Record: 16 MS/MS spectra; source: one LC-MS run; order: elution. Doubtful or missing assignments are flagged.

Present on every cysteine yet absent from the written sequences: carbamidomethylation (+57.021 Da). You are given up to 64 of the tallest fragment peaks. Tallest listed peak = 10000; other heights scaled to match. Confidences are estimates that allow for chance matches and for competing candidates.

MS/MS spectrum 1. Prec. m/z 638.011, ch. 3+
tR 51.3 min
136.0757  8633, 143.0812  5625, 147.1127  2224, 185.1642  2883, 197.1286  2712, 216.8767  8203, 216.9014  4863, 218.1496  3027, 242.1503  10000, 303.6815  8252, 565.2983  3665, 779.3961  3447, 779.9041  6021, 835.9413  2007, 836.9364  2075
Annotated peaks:
ion	m/z
y1	147.1127
y2	218.1496
y5	565.2983
y14(2+)	779.3961
y15(2+)	835.9413
b2	143.0812
b3	242.1503
immonium Y	136.0757
y14(2+) iso1	779.9041
Peptide: AAVLYADRVTTVSPSYAK - 90%
Intensity explained: 61% | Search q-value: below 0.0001 | Neutral mass: 1911.011 Da | Residues whose order the peaks leave open: Y5-S13, P14-Y16

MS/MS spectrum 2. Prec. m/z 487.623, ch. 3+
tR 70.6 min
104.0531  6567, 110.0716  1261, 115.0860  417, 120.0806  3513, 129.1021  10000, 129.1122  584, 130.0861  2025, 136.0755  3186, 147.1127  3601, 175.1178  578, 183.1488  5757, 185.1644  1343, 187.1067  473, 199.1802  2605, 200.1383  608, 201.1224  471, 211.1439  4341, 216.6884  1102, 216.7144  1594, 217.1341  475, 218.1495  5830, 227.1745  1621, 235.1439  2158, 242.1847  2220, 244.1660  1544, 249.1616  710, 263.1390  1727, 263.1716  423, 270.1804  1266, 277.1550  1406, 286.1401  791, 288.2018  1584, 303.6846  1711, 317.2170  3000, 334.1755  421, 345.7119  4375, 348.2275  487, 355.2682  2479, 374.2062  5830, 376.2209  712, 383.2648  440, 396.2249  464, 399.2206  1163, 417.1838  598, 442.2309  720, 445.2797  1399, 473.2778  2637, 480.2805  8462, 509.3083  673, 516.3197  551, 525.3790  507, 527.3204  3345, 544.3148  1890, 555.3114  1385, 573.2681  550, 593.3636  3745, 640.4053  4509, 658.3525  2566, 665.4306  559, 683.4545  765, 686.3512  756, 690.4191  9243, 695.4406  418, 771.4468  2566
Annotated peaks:
ion	m/z
y1	147.1127
y2	218.1495
y3	317.2170
y4	480.2805
y5	593.3636
y6	690.4191
y6(2+)	345.7119
b2	242.1847
b3	355.2682
b5	525.3790
b6	640.4053
b7	771.4468
y1-H2O	129.1021
y1-NH3	130.0861
y2-H2O	200.1383
y2-NH3	201.1224
internal PI-CO	183.1488
internal II-CO	199.1802
internal PI	211.1439
internal II	227.1745
internal YV-CO	235.1439
internal IY-CO	249.1616
internal YV	263.1390
internal IY	277.1550
internal IGD	286.1401
internal YVA	334.1755
internal PIY	374.2062
internal IYV	376.2209
internal IIGD	399.2206
internal PIYV	473.2778
internal PIYVA	544.3148
immonium M	104.0531
immonium Y	136.0755
Peptide: IKIIGDMPIYVAK - 99%
Intensity explained: 76% | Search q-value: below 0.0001 | Neutral mass: 1459.847 Da | Residues whose order the peaks leave open: I1-K2, I4-G5

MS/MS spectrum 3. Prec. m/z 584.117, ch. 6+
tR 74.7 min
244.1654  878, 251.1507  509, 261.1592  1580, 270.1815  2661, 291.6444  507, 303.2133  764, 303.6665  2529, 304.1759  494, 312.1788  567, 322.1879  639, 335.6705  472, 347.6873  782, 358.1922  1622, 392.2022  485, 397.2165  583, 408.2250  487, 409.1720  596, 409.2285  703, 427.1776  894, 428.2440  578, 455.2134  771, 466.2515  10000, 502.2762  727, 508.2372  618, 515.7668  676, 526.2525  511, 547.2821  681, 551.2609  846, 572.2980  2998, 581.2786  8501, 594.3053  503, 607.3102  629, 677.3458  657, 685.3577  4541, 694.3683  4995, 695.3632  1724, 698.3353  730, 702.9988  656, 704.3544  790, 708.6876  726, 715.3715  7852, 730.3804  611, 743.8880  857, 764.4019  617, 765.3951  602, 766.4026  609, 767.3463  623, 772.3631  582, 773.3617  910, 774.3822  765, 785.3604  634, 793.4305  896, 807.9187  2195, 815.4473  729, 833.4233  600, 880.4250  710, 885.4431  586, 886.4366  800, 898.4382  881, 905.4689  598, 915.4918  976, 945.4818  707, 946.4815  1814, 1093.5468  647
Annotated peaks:
ion	m/z
y2	312.1788
y3	409.2285
y4	466.2515
y5	581.2786
y6	694.3683
y6(2+)	347.6873
y7	793.4305
y7(2+)	397.2165
b3	322.1879
b5	551.2609
b6	698.3353
b7	785.3604
b8	898.4382
y3-NH3	392.2022
y6-NH3	677.3458
y9-NH3(2+)	526.2525
b3-H2O	304.1759
b7-H2O	767.3463
b8-H2O	880.4250
b16-H2O(2+)	885.4431
Peptide: ALHDNFSIKEGLM(ox)TTIHAYTGDQM(ox)VLDGPHR - 90%
Intensity explained: 40% | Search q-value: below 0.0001 | Neutral mass: 3498.658 Da | Residues whose order the peaks leave open: A1-H3, D4-N5, K9-M24, H30-R31

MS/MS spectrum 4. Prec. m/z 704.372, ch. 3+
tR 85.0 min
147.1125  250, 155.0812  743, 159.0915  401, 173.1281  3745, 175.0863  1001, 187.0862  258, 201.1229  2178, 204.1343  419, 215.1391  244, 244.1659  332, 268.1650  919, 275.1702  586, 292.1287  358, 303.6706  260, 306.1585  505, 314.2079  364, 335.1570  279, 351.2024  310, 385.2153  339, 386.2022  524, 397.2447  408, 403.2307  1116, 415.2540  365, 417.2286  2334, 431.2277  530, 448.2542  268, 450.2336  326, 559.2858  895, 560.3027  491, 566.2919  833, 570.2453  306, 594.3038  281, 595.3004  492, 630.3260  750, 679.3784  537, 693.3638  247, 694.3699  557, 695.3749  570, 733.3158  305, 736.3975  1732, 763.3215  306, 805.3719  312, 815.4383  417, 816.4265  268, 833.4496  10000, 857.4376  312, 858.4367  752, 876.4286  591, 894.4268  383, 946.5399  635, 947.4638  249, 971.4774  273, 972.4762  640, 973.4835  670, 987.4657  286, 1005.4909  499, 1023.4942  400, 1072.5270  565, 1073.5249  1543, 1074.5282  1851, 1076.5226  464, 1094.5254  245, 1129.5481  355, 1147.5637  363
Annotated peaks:
ion	m/z
y1	147.1125
y2	204.1343
y3	275.1702
y4	403.2307
y5	566.2919
y6	679.3784
y8	833.4496
y8(2+)	417.2286
y9	946.5399
b2	201.1229
b3	314.2079
b4	415.2540
b7	736.3975
b10	1023.4942
b11	1094.5254
y4-H2O	385.2153
y4-NH3	386.2022
y8-NH3	816.4265
b4-H2O	397.2447
b5-H2O	560.3027
b10-H2O	1005.4909
b11-H2O	1076.5226
b12-H2O	1147.5637
a2	173.1281
internal PG	155.0812
internal LT	215.1391
internal IPG	268.1650
internal YQ	292.1287
internal PGLY	431.2277
internal PGLYQ	559.2858
internal PGLYQA	630.3260
Peptide: TVLTYGTGTEAAIPGLYQAGK - 99%
Intensity explained: 67% | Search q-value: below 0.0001 | Neutral mass: 2110.094 Da | Residues whose order the peaks leave open: T1-V2, Y5-T7, G8-E10, P14-G15

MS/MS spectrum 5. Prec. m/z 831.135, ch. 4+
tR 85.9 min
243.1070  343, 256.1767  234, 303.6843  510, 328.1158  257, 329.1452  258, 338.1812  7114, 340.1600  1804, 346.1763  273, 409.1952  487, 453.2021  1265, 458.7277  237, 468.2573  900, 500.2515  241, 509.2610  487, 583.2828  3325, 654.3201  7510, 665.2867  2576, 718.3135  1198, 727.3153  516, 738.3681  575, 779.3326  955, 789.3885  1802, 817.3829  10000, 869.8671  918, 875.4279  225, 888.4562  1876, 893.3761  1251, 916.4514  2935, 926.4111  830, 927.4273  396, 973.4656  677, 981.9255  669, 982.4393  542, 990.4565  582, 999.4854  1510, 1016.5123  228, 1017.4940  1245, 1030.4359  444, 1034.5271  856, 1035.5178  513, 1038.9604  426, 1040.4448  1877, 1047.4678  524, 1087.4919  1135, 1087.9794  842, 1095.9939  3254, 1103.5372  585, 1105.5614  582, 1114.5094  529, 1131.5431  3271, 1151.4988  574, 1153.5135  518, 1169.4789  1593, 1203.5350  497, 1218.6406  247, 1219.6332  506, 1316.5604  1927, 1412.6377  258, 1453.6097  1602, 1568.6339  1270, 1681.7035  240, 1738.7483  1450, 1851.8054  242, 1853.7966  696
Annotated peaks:
ion	m/z
y2	338.1812
y3	453.2021
y5	665.2867
y6	779.3326
y7	893.3761
y8	1040.4448
y9	1169.4789
y10	1316.5604
y11	1453.6097
y11(2+)	727.3153
y12	1568.6339
y13	1681.7035
y14	1738.7483
y14(2+)	869.8671
y15	1851.8054
y15(2+)	926.4111
y16(2+)	990.4565
y17(2+)	1047.4678
y18(2+)	1095.9939
y20(2+)	1203.5350
b2	256.1767
b4	468.2573
b5	583.2828
b6	654.3201
b7	817.3829
b7(2+)	409.1952
b8	916.4514
b8(2+)	458.7277
b9	1017.4940
b9(2+)	509.2610
b10	1131.5431
y11-H2O(2+)	718.3135
y16-NH3(2+)	981.9255
y17-NH3(2+)	1038.9604
y18-NH3(2+)	1087.4919
b9-H2O	999.4854
b9-H2O(2+)	500.2515
b10-NH3	1114.5094
a7	789.3885
a8	888.4562
internal NQ	243.1070
internal PDD	328.1158
internal PNQ	340.1600
Peptide: RVPDDAYVTNPNQLGIDHFEFNNPDDYR - 99%
Intensity explained: 88% | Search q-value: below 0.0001 | Neutral mass: 3320.511 Da | Residues whose order the peaks leave open: R1-V2, P3-D4, P24-D25, Y27-R28

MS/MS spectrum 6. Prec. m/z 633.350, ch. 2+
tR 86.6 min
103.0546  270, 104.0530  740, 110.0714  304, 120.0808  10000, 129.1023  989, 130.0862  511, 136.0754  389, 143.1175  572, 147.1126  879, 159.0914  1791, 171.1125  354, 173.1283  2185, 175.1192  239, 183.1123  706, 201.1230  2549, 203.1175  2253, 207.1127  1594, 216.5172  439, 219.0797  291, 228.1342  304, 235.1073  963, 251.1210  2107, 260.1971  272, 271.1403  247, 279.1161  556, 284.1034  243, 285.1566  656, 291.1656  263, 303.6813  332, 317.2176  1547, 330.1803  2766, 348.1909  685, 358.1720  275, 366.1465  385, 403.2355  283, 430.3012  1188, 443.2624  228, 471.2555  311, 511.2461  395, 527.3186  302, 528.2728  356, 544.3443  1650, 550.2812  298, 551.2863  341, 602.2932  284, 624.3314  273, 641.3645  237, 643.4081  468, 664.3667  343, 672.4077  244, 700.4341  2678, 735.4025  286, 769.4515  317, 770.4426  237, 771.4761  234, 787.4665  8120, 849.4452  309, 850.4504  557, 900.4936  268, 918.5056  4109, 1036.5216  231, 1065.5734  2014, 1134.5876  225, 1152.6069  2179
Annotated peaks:
ion	m/z
y1	147.1126
y2	260.1971
y3	317.2176
y4	430.3012
y5	544.3443
y6	643.4081
y7	700.4341
y8	787.4665
y9	918.5056
y10	1065.5734
y11	1152.6069
b2	201.1230
b3	348.1909
y1-H2O	129.1023
y1-NH3	130.0862
y5-NH3	527.3186
y8-H2O	769.4515
y8-NH3	770.4426
y9-H2O	900.4936
y11-H2O	1134.5876
b2-H2O	183.1123
b3-H2O	330.1803
a2	173.1283
internal LG-CO	143.1175
internal LG	171.1125
internal SF-CO	207.1127
internal MS	219.0797
internal NL	228.1342
internal SF	235.1073
internal FM-CO	251.1210
internal GVN	271.1403
internal FM	279.1161
internal NLG	285.1566
internal SGVN	358.1720
internal SFM	366.1465
immonium M	104.0530
immonium F	120.0808
Peptide: ISFMSGVNLGIK - 99%
Intensity explained: 83% | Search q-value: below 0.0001 | Neutral mass: 1264.685 Da | Residues whose order the peaks leave open: none

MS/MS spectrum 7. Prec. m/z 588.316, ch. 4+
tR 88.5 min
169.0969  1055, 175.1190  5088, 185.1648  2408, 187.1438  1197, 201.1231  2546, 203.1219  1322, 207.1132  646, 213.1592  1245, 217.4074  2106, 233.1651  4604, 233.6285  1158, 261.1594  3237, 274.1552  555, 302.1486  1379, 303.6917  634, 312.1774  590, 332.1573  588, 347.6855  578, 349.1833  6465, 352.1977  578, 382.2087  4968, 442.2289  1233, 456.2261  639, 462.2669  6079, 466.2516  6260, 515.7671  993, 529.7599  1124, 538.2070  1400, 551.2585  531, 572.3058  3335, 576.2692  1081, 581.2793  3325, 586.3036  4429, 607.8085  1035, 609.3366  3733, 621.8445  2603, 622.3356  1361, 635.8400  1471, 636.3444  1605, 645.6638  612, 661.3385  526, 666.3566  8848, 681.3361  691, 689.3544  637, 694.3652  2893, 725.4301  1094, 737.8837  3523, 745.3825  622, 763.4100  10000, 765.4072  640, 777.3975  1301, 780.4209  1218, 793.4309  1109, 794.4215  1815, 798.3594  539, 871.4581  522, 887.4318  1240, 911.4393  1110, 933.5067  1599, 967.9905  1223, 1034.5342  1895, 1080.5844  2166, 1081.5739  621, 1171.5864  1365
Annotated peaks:
ion	m/z
y1	175.1190
y3	349.1833
y4	462.2669
y5	609.3366
y6	666.3566
y7	763.4100
y7(2+)	382.2087
y9	933.5067
y10	1080.5844
b2	261.1594
b6	725.4301
b9	1034.5342
b10(2+)	586.3036
b11(2+)	635.8400
b13(2+)	737.8837
b14(2+)	794.4215
b16(2+)	871.4581
y3-NH3	332.1573
a2	233.1651
internal LS	201.1231
internal PGF	302.1486
internal ITH	352.1977
b11(2+) iso1	636.3444
Peptide: IFITHLHGDHVFGLPGFLSSR - 99%
Intensity explained: 59% | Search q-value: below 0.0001 | Neutral mass: 2349.235 Da | Residues whose order the peaks leave open: I1-F2, I3-L6, H7-D9

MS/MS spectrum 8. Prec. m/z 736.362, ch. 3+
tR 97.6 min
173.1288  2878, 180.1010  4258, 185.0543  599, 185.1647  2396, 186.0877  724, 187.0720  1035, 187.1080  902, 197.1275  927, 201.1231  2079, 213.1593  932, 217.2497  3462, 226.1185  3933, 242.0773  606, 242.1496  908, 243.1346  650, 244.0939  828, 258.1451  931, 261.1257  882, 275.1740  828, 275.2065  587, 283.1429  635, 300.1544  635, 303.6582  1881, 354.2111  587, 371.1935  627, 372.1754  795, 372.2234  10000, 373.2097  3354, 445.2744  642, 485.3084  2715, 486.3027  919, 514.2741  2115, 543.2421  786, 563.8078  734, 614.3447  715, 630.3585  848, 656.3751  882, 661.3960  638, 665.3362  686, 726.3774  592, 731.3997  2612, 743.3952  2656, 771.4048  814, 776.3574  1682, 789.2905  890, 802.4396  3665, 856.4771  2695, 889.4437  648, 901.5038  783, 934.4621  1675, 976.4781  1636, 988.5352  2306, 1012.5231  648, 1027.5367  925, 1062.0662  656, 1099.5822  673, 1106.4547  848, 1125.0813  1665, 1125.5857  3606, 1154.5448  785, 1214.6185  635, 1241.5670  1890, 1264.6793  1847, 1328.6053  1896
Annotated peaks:
ion	m/z
y2	275.2065
y5	656.3751
y6	771.4048
y7	934.4621
y9	1154.5448
y10	1241.5670
y11	1328.6053
b2	261.1257
b2-CH4SO	197.1275
Peptide: IM(ox)LGTFSLSSGYYDAYFKK - 90%
Intensity explained: 10% | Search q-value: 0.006 | Neutral mass: 2206.064 Da | Residues whose order the peaks leave open: I1-M2, L3-L8, G11-Y12, A15-F17

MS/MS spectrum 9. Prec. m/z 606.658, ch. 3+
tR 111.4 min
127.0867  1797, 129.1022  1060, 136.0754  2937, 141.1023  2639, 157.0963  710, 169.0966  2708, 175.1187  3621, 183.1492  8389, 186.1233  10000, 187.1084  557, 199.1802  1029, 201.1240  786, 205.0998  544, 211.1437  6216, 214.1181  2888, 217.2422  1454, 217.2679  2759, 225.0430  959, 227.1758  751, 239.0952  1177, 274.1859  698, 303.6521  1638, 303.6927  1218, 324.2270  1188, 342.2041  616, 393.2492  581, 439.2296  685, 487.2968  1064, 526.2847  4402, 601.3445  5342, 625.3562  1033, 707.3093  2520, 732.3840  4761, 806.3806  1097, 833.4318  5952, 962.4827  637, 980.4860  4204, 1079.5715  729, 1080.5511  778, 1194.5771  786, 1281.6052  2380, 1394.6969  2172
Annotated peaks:
ion	m/z
y1	175.1187
y2	274.1859
y4	487.2968
y5	601.3445
y6	732.3840
y7	833.4318
y8	980.4860
y9	1079.5715
y10	1194.5771
y11	1281.6052
y12	1394.6969
b2	214.1181
y8-H2O	962.4827
a2	186.1233
internal PI-CO	183.1492
internal IL-CO	199.1802
internal LS	201.1240
internal PI	211.1437
internal IL	227.1758
internal PIL	324.2270
internal PILSD	526.2847
internal PILSDV	625.3562
Peptide: NVPILSDVFTMNNVVR - 99%
Intensity explained: 71% | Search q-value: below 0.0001 | Neutral mass: 1816.952 Da | Residues whose order the peaks leave open: N1-V2, P3-I4, N13-V14

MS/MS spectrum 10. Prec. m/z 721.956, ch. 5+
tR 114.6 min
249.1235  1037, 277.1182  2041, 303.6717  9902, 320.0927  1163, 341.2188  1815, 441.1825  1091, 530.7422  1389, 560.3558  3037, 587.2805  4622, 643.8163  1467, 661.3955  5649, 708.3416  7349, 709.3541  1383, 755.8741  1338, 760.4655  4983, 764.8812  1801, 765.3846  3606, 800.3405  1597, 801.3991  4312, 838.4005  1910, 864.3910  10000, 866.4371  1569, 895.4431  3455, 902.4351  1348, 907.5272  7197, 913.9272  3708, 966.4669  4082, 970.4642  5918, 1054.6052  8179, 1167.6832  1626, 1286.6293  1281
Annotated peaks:
ion	m/z
y5	560.3558
y6	661.3955
y7	760.4655
y8	907.5272
y9	1054.6052
y10	1167.6832
y14(2+)	801.3991
b9(2+)	530.7422
b10(2+)	587.2805
b11	1286.6293
b11(2+)	643.8163
b12(2+)	708.3416
b13(2+)	764.8812
b13-H2O(2+)	755.8741
internal TF	249.1235
internal FE	277.1182
Peptide: STFKDHNTELLELFEAEDGDM(ox)IFFVTGSLKR - 90%
Intensity explained: 52% | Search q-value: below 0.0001 | Neutral mass: 3604.744 Da | Residues whose order the peaks leave open: S1-E9, F14-E17, D18-M21, G27-R31

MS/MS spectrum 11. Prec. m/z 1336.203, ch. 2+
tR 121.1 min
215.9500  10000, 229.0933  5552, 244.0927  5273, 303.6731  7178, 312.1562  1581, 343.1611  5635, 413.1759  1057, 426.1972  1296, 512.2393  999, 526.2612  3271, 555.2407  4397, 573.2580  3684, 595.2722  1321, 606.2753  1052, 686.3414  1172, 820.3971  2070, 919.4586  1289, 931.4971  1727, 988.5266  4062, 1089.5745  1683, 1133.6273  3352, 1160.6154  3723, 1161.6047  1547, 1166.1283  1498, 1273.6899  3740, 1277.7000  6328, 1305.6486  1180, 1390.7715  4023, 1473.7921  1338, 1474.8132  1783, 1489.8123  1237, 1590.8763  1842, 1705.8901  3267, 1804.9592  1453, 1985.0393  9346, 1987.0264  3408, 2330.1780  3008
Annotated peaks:
ion	m/z
y10	1133.6273
y12	1277.7000
y13	1390.7715
y14	1489.8123
y15	1590.8763
y16	1705.8901
y17	1804.9592
b2	229.0933
b5	526.2612
internal PSNN	413.1759
Peptide: NNIPSNNLVDTVIGSPALFLEGMKK - 90%
Intensity explained: 27% | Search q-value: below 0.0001 | Neutral mass: 2670.391 Da | Residues whose order the peaks leave open: I3-S5, N6-L8, G14-S15, P16-K25
Looks chimeric with: NEVTEIPDDAITVIATGPLTSDSLAK, charge 2, m/z 1335.69; its peaks: b2 244.0927, b3 343.1611, y9 931.4971, y10 988.5266, y11 1089.5745, y12 1160.6154, y13 1273.6899, y20 1985.0393

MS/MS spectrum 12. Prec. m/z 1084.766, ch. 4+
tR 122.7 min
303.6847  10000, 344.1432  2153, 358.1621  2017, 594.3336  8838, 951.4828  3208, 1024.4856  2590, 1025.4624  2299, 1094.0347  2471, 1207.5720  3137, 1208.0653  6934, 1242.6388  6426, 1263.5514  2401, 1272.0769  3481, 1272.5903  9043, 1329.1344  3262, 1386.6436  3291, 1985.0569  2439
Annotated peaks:
ion	m/z
y4	594.3336
y7	951.4828
y9	1242.6388
y19(2+)	1207.5720
internal DLD	344.1432
y19(2+) iso1	1208.0653
Peptide: GFSYQEAQIALEDLDIENNSENEEELIYKELDKQYR - 60%
Neutral mass: 4335.035 Da

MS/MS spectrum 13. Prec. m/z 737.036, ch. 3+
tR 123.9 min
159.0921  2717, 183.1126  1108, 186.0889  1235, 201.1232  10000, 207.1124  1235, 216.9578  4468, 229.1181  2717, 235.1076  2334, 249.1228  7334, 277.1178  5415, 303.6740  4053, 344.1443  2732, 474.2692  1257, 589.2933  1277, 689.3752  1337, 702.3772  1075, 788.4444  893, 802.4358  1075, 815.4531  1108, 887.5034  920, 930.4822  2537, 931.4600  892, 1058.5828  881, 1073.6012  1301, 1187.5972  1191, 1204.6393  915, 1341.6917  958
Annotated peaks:
ion	m/z
y4	474.2692
y5	589.2933
y6	702.3772
y7	815.4531
y8	930.4822
y9	1058.5828
b2	277.1178
a2	249.1228
Peptide: FEIDFEQLEKDIIDNNVK - 90%
Intensity explained: 33% | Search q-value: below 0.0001 | Neutral mass: 2208.086 Da | Residues whose order the peaks leave open: F1-E2, I3-E9, N15-K18

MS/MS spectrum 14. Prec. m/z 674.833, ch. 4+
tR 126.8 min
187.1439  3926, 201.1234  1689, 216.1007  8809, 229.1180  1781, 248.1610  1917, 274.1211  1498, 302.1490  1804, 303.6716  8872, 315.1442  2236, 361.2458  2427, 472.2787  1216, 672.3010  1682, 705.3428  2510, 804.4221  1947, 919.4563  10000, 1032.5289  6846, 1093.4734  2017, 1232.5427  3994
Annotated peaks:
ion	m/z
y2	248.1610
y3	361.2458
y6	804.4221
y7	919.4563
y8	1032.5289
b2	274.1211
b10	1232.5427
y4-NH3	472.2787
internal EV-CO	201.1234
internal EV	229.1180
internal WQ	315.1442
Peptide: LCQDEETKEVFATILDEWQLTK - 90%
Intensity explained: 55% | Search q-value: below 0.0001 | Neutral mass: 2695.303 Da | Residues whose order the peaks leave open: L1-C2, Q3-V10, F11-I14, E17-Q19, T21-K22

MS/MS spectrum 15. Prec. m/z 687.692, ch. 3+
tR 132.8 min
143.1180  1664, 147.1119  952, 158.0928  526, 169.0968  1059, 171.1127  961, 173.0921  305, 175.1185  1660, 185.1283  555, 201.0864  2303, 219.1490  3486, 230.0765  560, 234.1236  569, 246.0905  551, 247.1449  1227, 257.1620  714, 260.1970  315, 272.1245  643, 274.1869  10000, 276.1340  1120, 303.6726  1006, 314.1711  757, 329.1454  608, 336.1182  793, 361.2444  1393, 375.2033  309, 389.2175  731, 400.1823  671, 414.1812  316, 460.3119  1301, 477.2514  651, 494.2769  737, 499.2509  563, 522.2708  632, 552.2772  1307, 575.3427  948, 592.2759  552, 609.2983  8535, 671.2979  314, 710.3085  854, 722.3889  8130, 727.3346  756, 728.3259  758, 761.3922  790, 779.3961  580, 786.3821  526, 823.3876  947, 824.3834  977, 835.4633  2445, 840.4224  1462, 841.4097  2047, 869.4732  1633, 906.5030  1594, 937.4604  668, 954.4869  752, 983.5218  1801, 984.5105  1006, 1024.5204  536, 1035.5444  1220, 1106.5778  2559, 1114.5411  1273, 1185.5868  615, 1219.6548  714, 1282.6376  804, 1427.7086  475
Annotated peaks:
ion	m/z
y1	147.1119
y2	260.1970
y3	361.2444
y4	460.3119
y5	575.3427
y7	869.4732
y8	983.5218
y9	1114.5411
y10	1185.5868
y11	1282.6376
b2	247.1449
b4	375.2033
b5	522.2708
b8	779.3961
b8-H2O	761.3922
a2	219.1490
a5	494.2769
internal AGF	276.1340
internal AGFI	389.2175
internal PAMN	414.1812
Peptide: FVAGFIGSPAMNFFDVTIK - 90%
Intensity explained: 24% | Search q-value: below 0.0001 | Neutral mass: 2060.054 Da | Residues whose order the peaks leave open: F1-V2, A3-G4, I6-S8
Looks chimeric with: AVDNVNNIIAEALIGYDVR, charge 3, m/z 687.03; its peaks: b2 171.1127, y1 175.1185, y2 274.1869, b4 400.1823, b5 499.2509, y4 552.2772, y5 609.2983, b7 727.3346, y7 835.4633, b8 840.4224, y8 906.5030, y9 1035.5444, y10 1106.5778

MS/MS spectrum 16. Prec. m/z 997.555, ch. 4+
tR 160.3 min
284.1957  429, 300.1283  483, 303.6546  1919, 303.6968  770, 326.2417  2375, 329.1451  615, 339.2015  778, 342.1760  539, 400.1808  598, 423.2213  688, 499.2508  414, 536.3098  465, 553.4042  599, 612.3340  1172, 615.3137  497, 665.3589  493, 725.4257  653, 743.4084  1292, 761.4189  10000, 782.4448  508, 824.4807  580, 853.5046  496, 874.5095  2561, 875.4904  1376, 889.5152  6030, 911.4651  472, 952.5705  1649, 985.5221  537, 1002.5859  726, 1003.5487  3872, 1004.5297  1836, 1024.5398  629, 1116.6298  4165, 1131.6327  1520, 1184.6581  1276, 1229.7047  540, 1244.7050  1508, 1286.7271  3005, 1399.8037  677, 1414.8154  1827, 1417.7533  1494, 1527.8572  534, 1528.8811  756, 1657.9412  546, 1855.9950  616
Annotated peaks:
ion	m/z
y3	423.2213
y4	536.3098
y6	761.4189
y7	874.5095
y8	1003.5487
y9	1116.6298
y10	1229.7047
y11	1286.7271
y12	1399.8037
y13	1528.8811
b5	553.4042
b9	853.5046
b10	952.5705
b15	1417.7533
y6-H2O	743.4084
y8-H2O	985.5221
b14-NH3(2+)	665.3589
internal ALV	284.1957
internal NQG	300.1283
internal VIL	326.2417
internal AQE	329.1451
internal IPQ	339.2015
internal VNQ	342.1760
internal PQLFE	615.3137
Peptide: KVILVGDGAVGSSYAFALVNQGIAQELGIIEIPQLFEK - 90%
Intensity explained: 60% | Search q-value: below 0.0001 | Neutral mass: 3986.191 Da | Residues whose order the peaks leave open: K1-V5, G6-A9, G11-A15, F16-Q25, P33-Q34, F36-K38

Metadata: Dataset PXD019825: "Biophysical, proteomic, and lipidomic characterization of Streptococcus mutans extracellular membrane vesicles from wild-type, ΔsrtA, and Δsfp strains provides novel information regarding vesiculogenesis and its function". Sample organism: Streptococcus mutans serotype C. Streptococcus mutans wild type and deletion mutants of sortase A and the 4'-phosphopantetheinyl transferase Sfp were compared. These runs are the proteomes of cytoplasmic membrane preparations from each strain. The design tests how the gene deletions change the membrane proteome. Recorded for this sample: material: cytoplasmic membrane; medium: Terleckyj defined medium; genotype: wild type. Protein digestion was performed with trypsin. Data acquired on Q Exactive HF.